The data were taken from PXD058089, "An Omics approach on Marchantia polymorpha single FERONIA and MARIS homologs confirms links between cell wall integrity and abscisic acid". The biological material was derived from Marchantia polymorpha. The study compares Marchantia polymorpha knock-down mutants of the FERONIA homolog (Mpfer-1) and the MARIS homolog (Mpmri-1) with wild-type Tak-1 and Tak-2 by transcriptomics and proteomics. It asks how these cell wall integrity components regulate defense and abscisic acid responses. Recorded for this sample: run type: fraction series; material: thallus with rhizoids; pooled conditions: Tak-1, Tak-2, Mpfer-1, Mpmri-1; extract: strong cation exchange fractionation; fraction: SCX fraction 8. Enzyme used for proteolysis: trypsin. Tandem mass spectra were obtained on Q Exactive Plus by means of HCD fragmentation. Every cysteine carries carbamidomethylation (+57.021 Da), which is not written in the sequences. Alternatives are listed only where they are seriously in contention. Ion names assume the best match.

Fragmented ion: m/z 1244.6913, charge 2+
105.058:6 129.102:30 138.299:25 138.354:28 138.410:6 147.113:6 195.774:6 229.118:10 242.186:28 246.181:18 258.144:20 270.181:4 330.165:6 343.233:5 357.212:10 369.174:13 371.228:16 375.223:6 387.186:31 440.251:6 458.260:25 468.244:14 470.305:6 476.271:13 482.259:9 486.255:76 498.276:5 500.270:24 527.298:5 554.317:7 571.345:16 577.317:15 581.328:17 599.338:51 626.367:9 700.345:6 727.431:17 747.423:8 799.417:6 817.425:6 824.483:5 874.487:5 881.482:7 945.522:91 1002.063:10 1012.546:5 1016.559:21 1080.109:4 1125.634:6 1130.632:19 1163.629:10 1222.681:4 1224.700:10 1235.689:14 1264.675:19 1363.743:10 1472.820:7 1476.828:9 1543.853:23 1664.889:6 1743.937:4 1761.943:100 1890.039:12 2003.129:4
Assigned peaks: 129.10 = y1-H2O+; 147.11 = y1+; 229.12 = b2+; 242.19 = int(IK); 246.18 = y2+; 258.14 = int(TGV); 270.18 = int(GVI); 330.17 = b3+; 357.21 = y3-H2O+; 369.17 = b4-H2O+; 371.23 = int(TGVI); 375.22 = y3+; 387.19 = b4+; 458.26 = y4-H2O+; 468.24 = b5-H2O+; 476.27 = y4+; 486.26 = b5+; 498.28 = int(PGMLV); 571.35 = a6+; 577.32 = y5+; 581.33 = b6-H2O+; 599.34 = b6+; 727.43 = b7+; 747.42 = y7+; 824.48 = b8+; 881.48 = y17++; 945.52 = y9+; 1002.06 = y19++; 1012.55 = b10+; 1016.56 = y10+; 1080.11 = y21++; 1125.63 = b11+; 1130.63 = y22++; 1163.63 = y11+; 1224.70 = b12+; 1235.69 = prec-H2O++; 1264.68 = y12+; 1363.74 = y13+; 1472.82 = b14+; 1476.83 = y14+; 1543.85 = b15+; 1664.89 = y16+; 1743.94 = y17-H2O+; 1761.94 = y17+; 1890.04 = y18+; 2003.13 = y19+
Top hit: VETGVIKPGMLVTFAPTGLTTEVK
Conf.: 0.99
Also possible: none
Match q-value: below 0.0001
From protein: Elongation factor 1-alpha (AXG93_4620s1140, A0A176VWX1)
Position in protein: 255-278
Protein's organism: Marchantia polymorpha
Observed mass: 2487.368 Da
Stretches of unproven order: V1-E2, G9-M10, P16-T17, G18-L19